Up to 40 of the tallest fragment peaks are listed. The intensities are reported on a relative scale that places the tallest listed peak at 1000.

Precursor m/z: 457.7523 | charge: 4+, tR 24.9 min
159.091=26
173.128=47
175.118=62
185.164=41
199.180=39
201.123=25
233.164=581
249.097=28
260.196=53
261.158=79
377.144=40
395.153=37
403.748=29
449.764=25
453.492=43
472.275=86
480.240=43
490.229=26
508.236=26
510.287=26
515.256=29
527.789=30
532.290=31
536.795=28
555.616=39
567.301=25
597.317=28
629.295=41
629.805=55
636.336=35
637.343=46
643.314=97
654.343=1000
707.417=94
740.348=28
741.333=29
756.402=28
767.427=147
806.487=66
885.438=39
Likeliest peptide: DGRVSQLEHVFIRGSK, 0.90
Modifications: none | Molecular formula: C79H130N26O24 | Error: +2.7 ppm | Share of listed intensity explained: 18% | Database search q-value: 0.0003 | Observed mass: 1826.980 Da | Order taken from the database: D1-S5, F11-G14, S15-K16
Ions assigned: 403.748 y7 2+ | 453.492 prec-NH3 4+ | 472.275 y8 2+ | 515.256 b5 | 527.789 y9-H2O 2+ | 532.290 b14 3+ | 536.795 y9 2+ | 643.314 b6 | 707.417 y6 | 756.402 b7 | 806.487 y7 | 885.438 b8

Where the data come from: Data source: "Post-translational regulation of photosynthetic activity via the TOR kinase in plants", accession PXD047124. Biological source: Nicotiana benthamiana. The study asks how TOR kinase regulates the chloroplast ppGpp synthase RSH3. Proteomic runs in Nicotiana benthamiana leaves test proximity labelling of proteins by TurboID-LST8 against a TurboID-YFP control (with or without co-expressed RSH3-GFP, 30 min or 2 h biotin). They also map phosphosites on immunoprecipitated RSH3 N-terminal region-GFP after TOR inhibition with AZD-8055 or a mock control. Protease for the digest: trypsin. Precursors were fragmented using HCD; instrument: Q Exactive.